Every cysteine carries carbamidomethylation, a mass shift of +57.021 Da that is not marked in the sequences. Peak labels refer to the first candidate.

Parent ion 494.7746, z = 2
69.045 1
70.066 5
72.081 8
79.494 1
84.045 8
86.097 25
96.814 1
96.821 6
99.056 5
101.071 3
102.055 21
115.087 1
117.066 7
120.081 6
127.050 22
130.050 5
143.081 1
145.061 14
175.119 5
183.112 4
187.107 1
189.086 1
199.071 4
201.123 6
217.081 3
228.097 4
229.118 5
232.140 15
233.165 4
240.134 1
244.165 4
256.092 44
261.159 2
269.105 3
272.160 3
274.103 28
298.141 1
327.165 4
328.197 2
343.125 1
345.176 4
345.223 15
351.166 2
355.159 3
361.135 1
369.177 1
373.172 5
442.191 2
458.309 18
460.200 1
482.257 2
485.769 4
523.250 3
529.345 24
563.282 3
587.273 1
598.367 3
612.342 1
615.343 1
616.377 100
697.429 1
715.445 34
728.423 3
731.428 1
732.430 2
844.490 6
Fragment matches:
616.377 y_6
256.092 b_3-H2O
715.445 y_7
274.103 b_3
86.097 L/I immonium
529.345 y_5
127.050 b_2-H2O
102.055 E immonium
458.309 y_4
345.223 y_3
232.140 y_2
145.061 b_2
84.045 E-H2O immonium
72.081 V immonium
117.066 a_2
844.490 y_8
201.123 EV-CO internal
175.119 y_1
229.118 EV internal
373.172 b_4
345.176 a_4
199.071 SE-H2O internal
485.769 precursor-H2O 2+
272.160 SAL internal
598.367 y_6-H2O
355.159 b_4-H2O
217.081 SE internal
328.197 y_3-NH3
442.191 b_5-H2O
187.107 VS internal
697.429 y_7-H2O
189.086 SE-CO internal
460.200 b_5
Proposed sequence: GSEVSALLGR, 99%
Modified residues: none
Elemental formula: C41H73N13O15
Calculated mass: 987.5349 Da
Precursor mass error: -0.3 ppm
Matched intensity: 84%
Neutral mass: 987.535 Da
Specificity: one end was not made by the enzyme

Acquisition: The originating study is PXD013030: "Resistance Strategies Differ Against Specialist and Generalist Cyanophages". Sample conditions: organism: Synechococcus; treatment: cyanophage infection. Proteins were cut into peptides with trypsin. Spectra were recorded on Q Exactive using HCD fragmentation.